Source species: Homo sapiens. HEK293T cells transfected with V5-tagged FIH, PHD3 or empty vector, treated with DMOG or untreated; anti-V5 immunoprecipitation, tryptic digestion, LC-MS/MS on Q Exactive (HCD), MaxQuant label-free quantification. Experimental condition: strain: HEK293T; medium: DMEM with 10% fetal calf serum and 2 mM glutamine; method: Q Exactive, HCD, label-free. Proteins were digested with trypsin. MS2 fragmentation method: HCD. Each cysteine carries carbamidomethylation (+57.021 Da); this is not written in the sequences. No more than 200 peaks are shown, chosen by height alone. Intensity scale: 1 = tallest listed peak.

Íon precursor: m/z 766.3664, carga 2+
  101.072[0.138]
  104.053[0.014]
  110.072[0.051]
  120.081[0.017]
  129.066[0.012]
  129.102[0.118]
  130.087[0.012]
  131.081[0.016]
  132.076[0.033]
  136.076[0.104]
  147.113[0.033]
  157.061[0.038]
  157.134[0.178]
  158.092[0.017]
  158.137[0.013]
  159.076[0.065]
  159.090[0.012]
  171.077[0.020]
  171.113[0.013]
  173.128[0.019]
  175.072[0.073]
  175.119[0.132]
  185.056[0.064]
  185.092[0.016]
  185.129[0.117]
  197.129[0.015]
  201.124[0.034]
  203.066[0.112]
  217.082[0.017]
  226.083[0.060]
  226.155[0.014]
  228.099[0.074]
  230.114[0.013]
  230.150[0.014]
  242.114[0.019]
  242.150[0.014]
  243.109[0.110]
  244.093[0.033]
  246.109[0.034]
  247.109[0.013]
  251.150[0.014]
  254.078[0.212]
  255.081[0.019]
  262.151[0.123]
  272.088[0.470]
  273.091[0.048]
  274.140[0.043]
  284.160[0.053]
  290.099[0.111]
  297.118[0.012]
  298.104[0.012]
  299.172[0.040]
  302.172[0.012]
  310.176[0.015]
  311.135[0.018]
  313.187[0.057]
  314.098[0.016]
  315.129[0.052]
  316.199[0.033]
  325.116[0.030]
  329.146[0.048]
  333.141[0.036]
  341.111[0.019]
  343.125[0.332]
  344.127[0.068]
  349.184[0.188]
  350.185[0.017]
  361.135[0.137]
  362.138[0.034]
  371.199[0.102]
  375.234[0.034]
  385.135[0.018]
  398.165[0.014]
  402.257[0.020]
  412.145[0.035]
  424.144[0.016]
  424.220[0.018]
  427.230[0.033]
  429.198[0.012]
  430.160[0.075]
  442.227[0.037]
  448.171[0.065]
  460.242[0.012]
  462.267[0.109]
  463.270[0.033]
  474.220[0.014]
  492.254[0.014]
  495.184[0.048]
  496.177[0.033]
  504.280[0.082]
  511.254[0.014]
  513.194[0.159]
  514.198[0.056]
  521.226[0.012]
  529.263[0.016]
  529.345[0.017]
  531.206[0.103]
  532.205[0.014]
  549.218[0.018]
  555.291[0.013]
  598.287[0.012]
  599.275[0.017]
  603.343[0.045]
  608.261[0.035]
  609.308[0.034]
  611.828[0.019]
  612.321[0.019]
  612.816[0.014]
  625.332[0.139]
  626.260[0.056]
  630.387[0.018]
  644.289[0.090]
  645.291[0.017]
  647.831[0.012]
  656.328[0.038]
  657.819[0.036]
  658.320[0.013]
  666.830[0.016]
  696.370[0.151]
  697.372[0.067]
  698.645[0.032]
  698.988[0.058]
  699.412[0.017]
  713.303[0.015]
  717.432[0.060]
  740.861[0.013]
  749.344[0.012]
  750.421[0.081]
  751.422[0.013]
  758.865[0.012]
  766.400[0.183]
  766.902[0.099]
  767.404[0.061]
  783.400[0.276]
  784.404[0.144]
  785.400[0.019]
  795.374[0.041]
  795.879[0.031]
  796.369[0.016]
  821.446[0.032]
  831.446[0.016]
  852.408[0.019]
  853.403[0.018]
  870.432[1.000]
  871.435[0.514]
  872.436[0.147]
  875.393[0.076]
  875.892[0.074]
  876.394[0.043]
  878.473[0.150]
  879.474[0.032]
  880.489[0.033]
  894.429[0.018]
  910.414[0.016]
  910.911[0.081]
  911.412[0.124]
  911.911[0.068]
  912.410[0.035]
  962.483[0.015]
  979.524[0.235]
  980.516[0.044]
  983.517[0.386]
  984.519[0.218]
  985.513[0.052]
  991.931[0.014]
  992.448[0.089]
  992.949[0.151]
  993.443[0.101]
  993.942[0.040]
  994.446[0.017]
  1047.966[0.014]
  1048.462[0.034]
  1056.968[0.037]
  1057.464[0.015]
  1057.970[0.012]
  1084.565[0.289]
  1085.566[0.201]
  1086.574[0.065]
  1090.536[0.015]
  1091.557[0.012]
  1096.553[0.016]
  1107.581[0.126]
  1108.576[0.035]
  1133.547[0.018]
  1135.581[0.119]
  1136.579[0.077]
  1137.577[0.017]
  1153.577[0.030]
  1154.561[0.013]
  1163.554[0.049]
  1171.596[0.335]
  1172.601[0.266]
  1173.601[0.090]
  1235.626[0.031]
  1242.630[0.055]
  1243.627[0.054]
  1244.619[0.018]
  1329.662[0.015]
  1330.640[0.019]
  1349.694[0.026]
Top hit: DSSASTISSAYLSSR
Reliability: 0.99
Modified residues: none; Formula: C62H102N18O27; Theoretical neutral mass: 1530.7162 Da; Precursor error: +1.3 ppm; Bond coverage: 13 of 14; Protein: Transcriptional activator GLI3 (GLI3, P10071); Location: 848-862; Protein's organism: Homo sapiens; Observed mass: 1530.718 Da; Residues whose order the peaks leave open: D1-S2
Identified fragments:
131.081 → internal-SA-CO
136.076 → imm(Y)
158.092 → y1-NH3
159.076 → internal-SA
173.128 → internal-IS-CO
175.072 → a2
175.119 → y1
185.056 → b2-H2O
201.124 → internal-IS
203.066 → b2
228.099 → internal-SSA-H2O
246.109 → internal-SSA
262.151 → y2
272.088 → b3-H2O
273.091 → b3-H2O+i
284.160 → internal-STI-H2O
290.099 → b3
302.172 → internal-STI
333.141 → a4
343.125 → b4-H2O
344.127 → b4-H2O+i
349.184 → y3
350.185 → y3+i
361.135 → b4
362.138 → b4+i
430.160 → b5-H2O
448.171 → b5
462.267 → y4
463.270 → y4+i
531.206 → b6-H2O
532.205 → b6-H2O+i
549.218 → b6
625.332 → y5
644.289 → b7-H2O
645.291 → b7-H2O+i
656.328 → y13-H2O^2
696.370 → y6
697.372 → y6+i
783.400 → y7
784.404 → y7+i
870.432 → y8
871.435 → y8+i
872.436 → y8+2i
983.517 → y9
984.519 → y9+i
1084.565 → y10
1085.566 → y10+i
1086.574 → y10+2i
1153.577 → y11-H2O
1154.561 → y11-NH3
1171.596 → y11
1172.601 → y11+i
1173.601 → y11+2i
1242.630 → y12
1243.627 → y12+i
1329.662 → y13